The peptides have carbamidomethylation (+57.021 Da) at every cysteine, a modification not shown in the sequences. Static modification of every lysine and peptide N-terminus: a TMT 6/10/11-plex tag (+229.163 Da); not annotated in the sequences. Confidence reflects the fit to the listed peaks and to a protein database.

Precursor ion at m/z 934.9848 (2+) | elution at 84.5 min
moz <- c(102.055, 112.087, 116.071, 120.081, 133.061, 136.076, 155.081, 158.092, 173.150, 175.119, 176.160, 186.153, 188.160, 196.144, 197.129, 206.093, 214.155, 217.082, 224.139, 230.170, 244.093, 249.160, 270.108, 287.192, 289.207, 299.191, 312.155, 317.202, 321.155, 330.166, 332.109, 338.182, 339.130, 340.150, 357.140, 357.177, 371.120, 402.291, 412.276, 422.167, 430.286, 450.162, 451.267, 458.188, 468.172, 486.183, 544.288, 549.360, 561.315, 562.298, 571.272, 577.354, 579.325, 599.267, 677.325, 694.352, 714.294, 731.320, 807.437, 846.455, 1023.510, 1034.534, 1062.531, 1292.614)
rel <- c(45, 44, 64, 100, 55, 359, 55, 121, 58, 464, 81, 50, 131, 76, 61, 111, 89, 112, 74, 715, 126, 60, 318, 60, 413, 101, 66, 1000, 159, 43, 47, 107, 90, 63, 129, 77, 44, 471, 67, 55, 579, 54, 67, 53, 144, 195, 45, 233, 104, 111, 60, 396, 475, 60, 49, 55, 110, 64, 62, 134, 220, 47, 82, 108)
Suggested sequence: SLFPGDSEIDQLYR
Certainty: 0.99
Modified residues: only the fixed ones | Molecular formula: C81[13C]4H130N19[15N]O27 | Calculated mass: 1867.9519 Da | Error: +1.7 ppm | Matched intensity: 81% | Bond coverage: 10 of 13 | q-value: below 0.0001 | Observed mass: 1867.955 Da | Residues the ladder does not order: P4-D6, S7-E8
Identified fragments:
  102.055 Imm-E
  112.087 Imm-R-NH3
  120.081 Imm-F
  136.076 Imm-Y
  155.081 int(PG)
  158.092 y1-NH3
  175.119 y1
  217.082 int(SE)
  230.170 intact tag
  244.093 int(DQ)
  270.108 int(PGD)
  289.207 a1
  312.155 int(SEI-H2O)
  317.202 b1
  321.155 y2-NH3
  330.166 int(SEI)
  332.109 int(DSE)
  338.182 y2
  357.140 int(PGDS)
  357.177 int(IDQ)
  402.291 a2
  412.276 b2-H2O
  430.286 b2
  451.267 y3
  486.183 int(PGDSE)
  549.360 a3
  561.315 y4-H2O
  562.298 y4-NH3
  577.354 b3
  579.325 y4
  599.267 int(PGDSEI)
  677.325 y5-NH3
  694.352 y5
  807.437 y6
  846.455 b6
  1023.510 y8
  1034.534 a8
  1062.531 b8
  1292.614 y11

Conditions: The sample derives from Drosophila melanogaster. Proteolytic enzyme: trypsin. Tandem mass spectra were obtained by HCD.